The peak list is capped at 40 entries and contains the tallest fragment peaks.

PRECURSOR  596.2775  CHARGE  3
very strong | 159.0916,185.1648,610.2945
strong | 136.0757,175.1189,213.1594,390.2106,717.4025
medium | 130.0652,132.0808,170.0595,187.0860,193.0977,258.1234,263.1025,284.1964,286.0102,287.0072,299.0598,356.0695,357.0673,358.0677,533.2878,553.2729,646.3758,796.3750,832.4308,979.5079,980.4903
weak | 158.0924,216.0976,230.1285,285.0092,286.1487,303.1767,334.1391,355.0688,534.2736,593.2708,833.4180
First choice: VLAWYDNEWGYSQR (confidence 99%)
Theoretical neutral mass: 1785.8111 Da | From protein: Glyceraldehyde-3-phosphate dehydrogenase (gap, A0A0B6AI40) | Location: 309-322 | Species: Priestia megaterium | Measured neutral mass: 1785.811 Da | Order not fixed by the main ion series: V1-L2, W4-E8
Annotated peaks:
610.2945,y5
159.0916,imm W
185.1648,a2
213.1594,b2
175.1189,y1
136.0757,imm Y
390.2106,y3
796.3750,y6
553.2729,y4
258.1234,AW internal
284.1964,b3
286.1487,y2-NH3
216.0976,SQ internal
230.1285,AW-CO internal
158.0924,y1-NH3
593.2708,y5-NH3
303.1767,y2
534.2736,LAWY internal

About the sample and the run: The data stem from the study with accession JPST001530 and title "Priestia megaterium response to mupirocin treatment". Source organism: Priestia megaterium NBRC 15308 = ATCC 14581. Recorded for this sample: strain: NBRC 15308 (ATCC 14581). Digestion protease: trypsin. Acquisition was done on Q Exactive.